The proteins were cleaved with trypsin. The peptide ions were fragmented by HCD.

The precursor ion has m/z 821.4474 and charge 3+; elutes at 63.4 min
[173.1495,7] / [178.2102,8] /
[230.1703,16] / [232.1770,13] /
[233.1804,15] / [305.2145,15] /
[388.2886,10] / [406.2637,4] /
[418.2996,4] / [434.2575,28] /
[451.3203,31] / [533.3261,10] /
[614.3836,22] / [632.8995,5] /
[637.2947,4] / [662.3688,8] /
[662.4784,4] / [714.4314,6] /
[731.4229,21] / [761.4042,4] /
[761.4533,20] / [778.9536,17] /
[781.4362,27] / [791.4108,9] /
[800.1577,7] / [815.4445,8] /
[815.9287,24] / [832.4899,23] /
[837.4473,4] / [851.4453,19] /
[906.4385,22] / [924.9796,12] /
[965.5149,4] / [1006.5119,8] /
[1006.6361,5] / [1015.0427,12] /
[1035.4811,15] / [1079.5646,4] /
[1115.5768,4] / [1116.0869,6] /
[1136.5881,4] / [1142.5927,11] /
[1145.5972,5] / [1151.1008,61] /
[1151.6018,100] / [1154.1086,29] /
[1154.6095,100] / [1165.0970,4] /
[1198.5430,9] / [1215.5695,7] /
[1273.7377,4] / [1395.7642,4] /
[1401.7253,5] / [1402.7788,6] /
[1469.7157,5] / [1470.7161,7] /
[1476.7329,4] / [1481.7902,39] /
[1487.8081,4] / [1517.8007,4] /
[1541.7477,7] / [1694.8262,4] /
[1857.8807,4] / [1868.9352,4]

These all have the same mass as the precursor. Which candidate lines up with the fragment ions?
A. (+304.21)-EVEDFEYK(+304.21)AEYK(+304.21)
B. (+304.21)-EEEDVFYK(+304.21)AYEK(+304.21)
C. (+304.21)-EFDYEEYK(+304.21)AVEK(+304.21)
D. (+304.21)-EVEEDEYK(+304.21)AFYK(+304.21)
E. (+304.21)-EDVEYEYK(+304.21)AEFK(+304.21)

Selected: D, (+304.21)-EVEEDEYK(+304.21)AFYK(+304.21). b and y ions with a match: 9 for A, 6 for B, 4 for C, 20 for D and 4 for E.

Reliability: near certain
Ion assignments: y1+ = 451.3203; y2+ = 614.3836; y3+ = 761.4533; y4+ = 832.4899; y5++ = 632.8995; y6++ = 714.4314; y7++ = 778.9536; y10++ = 965.5149; y11++ = 1015.0427; b1+ = 434.2575; b2+ = 533.3261; b3+ = 662.3688; b4+ = 791.4108; b5+ = 906.4385; b6+ = 1035.4811; b7+ = 1198.5430; b8++ = 815.9287; b9++ = 851.4453; b10++ = 924.9796; b11++ = 1006.5119; a1+ = 406.2637; prec-H2O+++ = 815.4445; whole tag = 305.2145